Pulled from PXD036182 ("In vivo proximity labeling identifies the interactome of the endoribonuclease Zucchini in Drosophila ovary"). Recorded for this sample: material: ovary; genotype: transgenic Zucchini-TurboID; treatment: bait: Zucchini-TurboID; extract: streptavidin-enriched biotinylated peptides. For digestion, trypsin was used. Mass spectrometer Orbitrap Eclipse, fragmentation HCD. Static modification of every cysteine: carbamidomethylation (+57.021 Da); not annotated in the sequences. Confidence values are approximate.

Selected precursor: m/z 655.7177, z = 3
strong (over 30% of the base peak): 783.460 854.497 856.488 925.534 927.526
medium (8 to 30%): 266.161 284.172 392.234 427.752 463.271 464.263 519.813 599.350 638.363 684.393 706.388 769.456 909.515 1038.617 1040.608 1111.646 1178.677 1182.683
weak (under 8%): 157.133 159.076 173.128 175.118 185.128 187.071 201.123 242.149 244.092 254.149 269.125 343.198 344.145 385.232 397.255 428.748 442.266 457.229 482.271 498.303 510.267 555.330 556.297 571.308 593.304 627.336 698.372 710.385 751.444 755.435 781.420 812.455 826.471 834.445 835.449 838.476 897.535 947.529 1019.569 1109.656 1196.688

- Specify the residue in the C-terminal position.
  Lysine, written K.

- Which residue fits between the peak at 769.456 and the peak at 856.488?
  The interval measures 87.032 and matches serine (S), residue mass 87.032.

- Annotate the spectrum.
  284.172 -> y2 +HK | 397.255 -> y3 +I | 498.303 -> y4 +T | 599.350 -> y5 +T | 769.456 -> y7 +LG | 385.232 -> y7++ | 856.488 -> y8 +S | 428.748 -> y8++ | 927.526 -> y9 +A | 464.263 -> y9++ | 1040.608 -> y10 +L | 1111.646 -> y11 +A | 1182.683 -> y12 +A | 343.198 -> b3 +KVD | 442.266 -> b4 +V | 571.308 -> b5 +E | 684.393 -> b6 +I | 783.460 -> b7 +V | 392.234 -> b7++ | 854.497 -> b8 +A | 427.752 -> b8++ | 925.534 -> b9 +A | 463.271 -> b9++ | 1038.617 -> b10 +L | 519.813 -> b10++ | 1109.656 -> b11 +A | 555.330 -> b11++ | 1196.688 -> b12 +S | 266.161 -> y2-H2O | 638.363 -> y6-H2O | 751.444 -> y7-H2O | 838.476 -> y8-H2O | 909.515 -> y9-H2O | 1178.677 -> b12-H2O | 897.535 -> a9 | 157.133 -> int. AL-CO | 159.076 -> int. AS | 173.128 -> int. SL-CO | 185.128 -> int. AL | 201.123 -> int. SL | 242.149 -> int. VAA | 344.145 -> int. DVE | 457.229 -> int. DVEI

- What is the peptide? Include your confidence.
  KVDVEIVAALASLGTTIHK, probability 0.99
Looks chimeric with: ADGALLLMEAKKENIALQLEAAFR/4 at m/z 654.61, with 175.118 -> y1 | 187.071 -> b2 | 244.092 -> b3 | 593.304 -> y5 | 706.388 -> y6 | 834.445 -> y7 | 947.529 -> y8